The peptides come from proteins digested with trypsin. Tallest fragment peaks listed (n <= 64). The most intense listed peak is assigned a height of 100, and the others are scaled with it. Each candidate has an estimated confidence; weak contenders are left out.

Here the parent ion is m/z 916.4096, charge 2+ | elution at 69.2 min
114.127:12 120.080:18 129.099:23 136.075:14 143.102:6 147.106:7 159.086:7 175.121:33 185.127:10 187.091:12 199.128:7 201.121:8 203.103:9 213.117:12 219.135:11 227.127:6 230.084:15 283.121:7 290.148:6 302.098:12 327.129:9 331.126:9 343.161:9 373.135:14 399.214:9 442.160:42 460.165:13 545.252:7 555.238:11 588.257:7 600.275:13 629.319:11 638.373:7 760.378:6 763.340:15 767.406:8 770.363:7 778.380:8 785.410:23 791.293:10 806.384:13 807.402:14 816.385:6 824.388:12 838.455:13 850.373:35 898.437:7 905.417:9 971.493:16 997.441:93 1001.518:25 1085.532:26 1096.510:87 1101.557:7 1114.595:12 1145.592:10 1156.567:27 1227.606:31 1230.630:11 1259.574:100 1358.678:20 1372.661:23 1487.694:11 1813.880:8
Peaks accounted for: y1 = 175.121; y2 = 290.148; y4 = 600.275; y5 = 763.340; y6 = 850.373; y7 = 997.441; y8 = 1096.510; y9 = 1259.574; y10 = 1372.661; y11 = 1487.694; b4 = 460.165; b3-18 = 327.129; b4-18 = 442.160; b5-18 = 555.238; a2 = 203.103; internal TND = 331.126; internal NDL = 343.161; imm F = 120.080; imm Y = 136.075
Match: ETNDLYVFSYFYDR (very strong, 99%)
Chemical formula: C86H114N18O27
Intensity explained: 50%
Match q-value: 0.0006
Probable second peptide in the scan: AANDSFAANWGVMVSHR, charge 2, m/z 916.93; its peaks: y5 = 629.319; y7 = 785.410; y8 = 971.493; y9 = 1085.532; y10 = 1156.567; y11 = 1227.606